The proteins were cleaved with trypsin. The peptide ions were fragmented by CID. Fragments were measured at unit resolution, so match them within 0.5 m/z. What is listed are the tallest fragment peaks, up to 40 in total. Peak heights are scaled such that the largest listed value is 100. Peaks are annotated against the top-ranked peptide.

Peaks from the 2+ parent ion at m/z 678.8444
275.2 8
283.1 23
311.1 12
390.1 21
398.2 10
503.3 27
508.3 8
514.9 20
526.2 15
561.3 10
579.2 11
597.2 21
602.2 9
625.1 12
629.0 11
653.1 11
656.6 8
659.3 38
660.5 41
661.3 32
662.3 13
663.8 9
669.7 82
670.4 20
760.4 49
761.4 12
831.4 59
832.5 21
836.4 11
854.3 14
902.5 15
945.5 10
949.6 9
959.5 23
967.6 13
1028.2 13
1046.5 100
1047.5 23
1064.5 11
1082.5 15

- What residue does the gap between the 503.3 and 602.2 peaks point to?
  For a gap of 98.9, the match is valine (V), with residue mass 99.1.

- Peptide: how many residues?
  Number of residues: 13.

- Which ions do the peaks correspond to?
  m/z 275.2: y2
m/z 283.1: a2
m/z 311.1: b2
m/z 390.1: y3
m/z 398.2: b3
m/z 503.3: y4
m/z 526.2: b5
m/z 579.2: b6-18
m/z 597.2: b6
m/z 602.2: y5
m/z 659.3: y6
m/z 669.7: parent-18^2
m/z 760.4: y7
m/z 761.4: y7+i
m/z 831.4: y8
m/z 832.5: y8+i
m/z 836.4: b9-18
m/z 854.3: b9
m/z 902.5: y9
m/z 959.5: y10
m/z 967.6: b10
m/z 1046.5: y11
m/z 1047.5: y11+i
m/z 1064.5: b11-18
m/z 1082.5: b11

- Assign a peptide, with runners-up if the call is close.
  FYSGAATGVIDQK, very strong

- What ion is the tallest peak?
  The peak at m/z 1046.5 is assigned to y11, which represents the last 11 residues (SGAATGVIDQK), charge 1+.

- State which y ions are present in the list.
  y2, y3, y4, y5, y6, y7, y8, y9, y10 and y11.

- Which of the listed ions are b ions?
  b2, b3, b5, b6, b9, b10 and b11.